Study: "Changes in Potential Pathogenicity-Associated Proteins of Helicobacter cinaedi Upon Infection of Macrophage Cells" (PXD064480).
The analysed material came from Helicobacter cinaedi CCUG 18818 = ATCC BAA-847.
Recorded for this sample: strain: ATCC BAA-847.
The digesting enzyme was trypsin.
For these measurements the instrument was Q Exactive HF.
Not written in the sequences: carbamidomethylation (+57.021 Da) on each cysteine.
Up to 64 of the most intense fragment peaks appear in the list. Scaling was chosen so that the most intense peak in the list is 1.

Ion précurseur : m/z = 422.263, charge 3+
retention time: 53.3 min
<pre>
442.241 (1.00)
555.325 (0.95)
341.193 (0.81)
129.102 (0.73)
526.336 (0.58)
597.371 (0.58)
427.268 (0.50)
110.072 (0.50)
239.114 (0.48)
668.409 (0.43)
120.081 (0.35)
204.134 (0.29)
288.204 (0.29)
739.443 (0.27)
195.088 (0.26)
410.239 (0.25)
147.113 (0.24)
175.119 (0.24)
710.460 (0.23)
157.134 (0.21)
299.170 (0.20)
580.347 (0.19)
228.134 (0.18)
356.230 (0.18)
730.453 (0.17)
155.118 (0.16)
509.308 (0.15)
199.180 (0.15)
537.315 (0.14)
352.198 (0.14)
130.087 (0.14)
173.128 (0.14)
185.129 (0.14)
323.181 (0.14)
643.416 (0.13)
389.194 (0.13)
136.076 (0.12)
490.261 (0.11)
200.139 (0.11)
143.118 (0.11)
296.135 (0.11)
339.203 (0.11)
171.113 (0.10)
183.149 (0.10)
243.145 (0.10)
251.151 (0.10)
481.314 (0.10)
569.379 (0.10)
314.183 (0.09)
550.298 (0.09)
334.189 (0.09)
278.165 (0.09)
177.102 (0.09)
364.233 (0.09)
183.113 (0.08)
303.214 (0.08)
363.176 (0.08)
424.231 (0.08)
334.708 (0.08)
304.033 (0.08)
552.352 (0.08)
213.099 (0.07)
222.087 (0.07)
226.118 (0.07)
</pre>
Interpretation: KNLAVALITHGK - 0.99
Chemical formula: C57H101N17O15
Intensity explained: 78%
Cleavages seen: 10 of 11
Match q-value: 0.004
Precursor neutral mass: 1263.767 Da
Specificity: one end was not made by the enzyme
Peak labels:
y_1 147.113
y_2 204.134
y_3 341.193
y_4 442.241
y_5 555.325
y_5++ 278.165
y_6 668.409
y_6++ 334.708
y_7 739.443
b_2 243.145
b_3 356.230
b_4 427.268
b_5 526.336
b_6 597.371
b_7 710.460
y_1-H2O 129.102
y_1-NH3 130.087
y_3-H2O 323.181
y_4-H2O 424.231
y_5-H2O 537.315
b_2-NH3 226.118
b_3-NH3 339.203
b_4-NH3 410.239
b_5-NH3 509.308
b_6-NH3 580.347
a_6 569.379
int. AV-CO 143.118
int. LA-CO 157.134
int. AV 171.113
int. LA 185.129
int. HG 195.088
int. NL-CO 200.139
int. NL 228.134
int. TH 239.114
int. THG 296.135
int. NLA 299.170
int. ITH-H2O 334.189
int. ITH 352.198
immonium H 110.072